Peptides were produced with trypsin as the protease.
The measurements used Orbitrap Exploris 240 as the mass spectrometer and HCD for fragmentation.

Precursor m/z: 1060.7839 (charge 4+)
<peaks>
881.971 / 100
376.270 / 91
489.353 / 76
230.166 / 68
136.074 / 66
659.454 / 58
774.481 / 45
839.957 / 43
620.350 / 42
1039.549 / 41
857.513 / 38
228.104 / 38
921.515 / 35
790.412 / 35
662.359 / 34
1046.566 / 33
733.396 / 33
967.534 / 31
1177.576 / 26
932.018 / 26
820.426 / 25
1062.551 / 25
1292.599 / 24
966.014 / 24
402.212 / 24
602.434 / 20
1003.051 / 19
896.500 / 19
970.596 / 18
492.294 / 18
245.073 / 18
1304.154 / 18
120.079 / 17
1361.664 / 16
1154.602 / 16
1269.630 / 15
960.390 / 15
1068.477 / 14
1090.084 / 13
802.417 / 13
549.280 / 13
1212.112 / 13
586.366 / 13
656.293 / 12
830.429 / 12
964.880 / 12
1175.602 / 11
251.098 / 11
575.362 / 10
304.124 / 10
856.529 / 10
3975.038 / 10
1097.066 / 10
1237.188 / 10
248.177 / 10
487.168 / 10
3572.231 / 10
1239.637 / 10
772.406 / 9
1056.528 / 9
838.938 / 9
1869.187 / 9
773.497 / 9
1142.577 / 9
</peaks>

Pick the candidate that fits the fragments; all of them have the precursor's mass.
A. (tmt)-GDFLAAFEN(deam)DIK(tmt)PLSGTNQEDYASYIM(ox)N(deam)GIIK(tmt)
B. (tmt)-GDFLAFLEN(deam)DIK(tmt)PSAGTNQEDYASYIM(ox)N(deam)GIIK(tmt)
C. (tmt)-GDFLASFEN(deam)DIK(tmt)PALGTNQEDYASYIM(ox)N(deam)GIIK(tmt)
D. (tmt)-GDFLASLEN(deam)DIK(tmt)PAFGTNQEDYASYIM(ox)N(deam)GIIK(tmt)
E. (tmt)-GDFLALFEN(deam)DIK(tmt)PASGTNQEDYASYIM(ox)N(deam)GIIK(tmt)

Result: D, (tmt)-GDFLASLEN(deam)DIK(tmt)PAFGTNQEDYASYIM(ox)N(deam)GIIK(tmt). The matched b and y ions number 15 for A, 15 for B, 16 for C, 21 for D and 15 for E.

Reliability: confident, 98%
Marked peaks: b12++ (881.971) | y1+ (376.270) | y2+ (489.353) | cleaved tag (230.166) | Y immonium (136.074) | y4+ (659.454) | y5+ (774.481) | b15++ (1039.549) | y6-CH4SO+ (857.513) | y6+ (921.515) | b4+ (662.359) | b5+ (733.396) | b9+ (1177.576) | b6+ (820.426) | b8+ (1062.551) | b10+ (1292.599) | b14++ (966.014) | b2+ (402.212) | y3+ (602.434) | y7-CH4SO+ (970.596) | EN(deam) internal (245.073) | b20++ (1304.154) | F immonium (120.079) | b21++ (1361.664) | b6-H2O+ (802.417) | b3+ (549.280) | DIK(tmt) internal (586.366) | b18++ (1175.602) | SY internal (251.098) | NQED internal (487.168) | b19++ (1239.637) | prec-NH3++++ (1056.528)